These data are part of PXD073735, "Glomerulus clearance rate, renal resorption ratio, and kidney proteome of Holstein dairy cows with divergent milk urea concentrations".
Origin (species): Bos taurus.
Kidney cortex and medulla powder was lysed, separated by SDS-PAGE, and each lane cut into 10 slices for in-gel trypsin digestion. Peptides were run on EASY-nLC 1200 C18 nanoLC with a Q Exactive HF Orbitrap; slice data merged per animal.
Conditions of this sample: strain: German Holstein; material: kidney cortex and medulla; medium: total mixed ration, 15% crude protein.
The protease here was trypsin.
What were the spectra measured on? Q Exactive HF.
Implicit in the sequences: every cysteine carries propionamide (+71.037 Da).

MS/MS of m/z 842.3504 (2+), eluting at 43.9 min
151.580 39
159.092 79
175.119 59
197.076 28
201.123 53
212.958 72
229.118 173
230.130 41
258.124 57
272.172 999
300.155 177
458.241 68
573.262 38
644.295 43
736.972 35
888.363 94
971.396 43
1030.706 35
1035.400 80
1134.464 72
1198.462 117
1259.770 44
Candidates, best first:
#1 VEAWYM(ox)DEAADDPR | 99%
Modified residues: oxidation on M6
Calculated monoisotopic mass: 1682.6883 Da
Error: -1.2 ppm
Share of listed intensity explained: 85%
Bond coverage: 9 of 13
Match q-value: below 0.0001
Protein: Acireductone dioxygenase (ADI1, Q3ZBL1)
Measured neutral mass: 1682.686 Da
Stretches of unproven order: V1-E2, D7-E8, A10-D12
Peak labels:
| m/z | ion |
|---|---|
| 159.09 | imm W |
| 175.12 | y1 |
| 201.12 | a2 |
| 229.12 | b2 |
| 230.13 | int AW-CO |
| 258.12 | int AW |
| 272.17 | y2 |
| 300.16 | b3 |
| 573.26 | y5 |
| 644.30 | y6 |
| 888.36 | y8 |
| 1035.40 | y9 |
| 1134.46 | y10-CH4SO |
| 1198.46 | y10 |